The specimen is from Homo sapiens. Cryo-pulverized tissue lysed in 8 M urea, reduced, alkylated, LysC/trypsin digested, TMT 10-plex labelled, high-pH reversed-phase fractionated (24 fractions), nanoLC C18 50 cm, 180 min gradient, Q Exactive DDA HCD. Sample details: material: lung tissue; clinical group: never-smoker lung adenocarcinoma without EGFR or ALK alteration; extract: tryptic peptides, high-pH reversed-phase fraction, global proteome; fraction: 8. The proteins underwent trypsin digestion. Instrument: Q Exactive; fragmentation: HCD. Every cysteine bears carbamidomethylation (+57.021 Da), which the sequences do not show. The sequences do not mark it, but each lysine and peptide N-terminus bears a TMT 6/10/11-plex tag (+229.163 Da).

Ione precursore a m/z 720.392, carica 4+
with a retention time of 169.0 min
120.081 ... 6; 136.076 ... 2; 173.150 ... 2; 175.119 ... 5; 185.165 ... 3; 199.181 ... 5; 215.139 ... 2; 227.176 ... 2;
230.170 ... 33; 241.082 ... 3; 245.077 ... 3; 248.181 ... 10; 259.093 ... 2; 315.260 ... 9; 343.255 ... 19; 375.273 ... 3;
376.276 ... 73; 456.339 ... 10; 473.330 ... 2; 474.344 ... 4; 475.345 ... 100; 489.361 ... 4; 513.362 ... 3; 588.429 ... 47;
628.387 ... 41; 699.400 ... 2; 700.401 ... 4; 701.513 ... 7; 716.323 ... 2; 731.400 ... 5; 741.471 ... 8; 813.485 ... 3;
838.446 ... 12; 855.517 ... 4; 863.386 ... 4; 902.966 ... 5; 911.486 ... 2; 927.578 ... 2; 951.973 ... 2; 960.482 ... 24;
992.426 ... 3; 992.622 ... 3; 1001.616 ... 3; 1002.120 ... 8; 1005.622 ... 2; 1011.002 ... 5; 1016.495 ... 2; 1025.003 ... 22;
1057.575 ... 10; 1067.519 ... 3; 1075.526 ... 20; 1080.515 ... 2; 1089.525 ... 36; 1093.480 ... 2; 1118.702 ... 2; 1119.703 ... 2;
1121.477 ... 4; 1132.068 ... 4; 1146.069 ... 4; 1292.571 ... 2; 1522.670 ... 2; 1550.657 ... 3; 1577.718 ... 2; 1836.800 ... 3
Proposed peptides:
#1 ILGDINSDFTRVDEDEEIIVK (confidence 99%)
Mods: only the fixed ones
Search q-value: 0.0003
Species: Homo sapiens
Observed mass: 2877.539 Da
Order not shown by the fragments: S7-D8, F9-R11, V12-D13
Ion assignments:
120.081 ... 6 <imm. F>; 136.076 ... 2 <?>; 173.150 ... 2 <?>; 175.119 ... 5 <?>; 185.165 ... 3 <?>; 199.181 ... 5 <int. II-CO>; 215.139 ... 2 <?>; 227.176 ... 2 <int. II>;
230.170 ... 33 <intact tag>; 241.082 ... 3 <int. EE-H2O>; 245.077 ... 3 <int. DE>; 248.181 ... 10 <?>; 259.093 ... 2 <int. EE>; 315.260 ... 9 <a1>; 343.255 ... 19 <b1>; 375.273 ... 3 <?>;
376.276 ... 73 <y1>; 456.339 ... 10 <b2>; 473.330 ... 2 <?>; 474.344 ... 4 <?>; 475.345 ... 100 <y2>; 489.361 ... 4 <?>; 513.362 ... 3 <b3>; 588.429 ... 47 <y3>;
628.387 ... 41 <b4>; 699.400 ... 2 <?>; 700.401 ... 4 <?>; 701.513 ... 7 <y4>; 716.323 ... 2 <?>; 731.400 ... 5 <b11^2+>; 741.471 ... 8 <b5>; 813.485 ... 3 <?>;
838.446 ... 12 <b13^2+>; 855.517 ... 4 <b6>; 863.386 ... 4 <?>; 902.966 ... 5 <b14^2+>; 911.486 ... 2 <y13^2+>; 927.578 ... 2 <?>; 951.973 ... 2 <b15-NH3^2+>; 960.482 ... 24 <b15^2+>;
992.426 ... 3 <?>; 992.622 ... 3 <?>; 1001.616 ... 3 <?>; 1002.120 ... 8 <?>; 1005.622 ... 2 <?>; 1011.002 ... 5 <?>; 1016.495 ... 2 <b16-NH3^2+>; 1025.003 ... 22 <b16^2+>;
1057.575 ... 10 <b8>; 1067.519 ... 3 <?>; 1075.526 ... 20 <?>; 1080.515 ... 2 <b17-H2O^2+>; 1089.525 ... 36 <b17^2+>; 1093.480 ... 2 <?>; 1118.702 ... 2 <?>; 1119.703 ... 2 <?>;
1121.477 ... 4 <?>; 1132.068 ... 4 <?>; 1146.069 ... 4 <b18^2+>; 1292.571 ... 2 <?>; 1522.670 ... 2 <?>; 1550.657 ... 3 <?>; 1577.718 ... 2 <?>; 1836.800 ... 3 <?>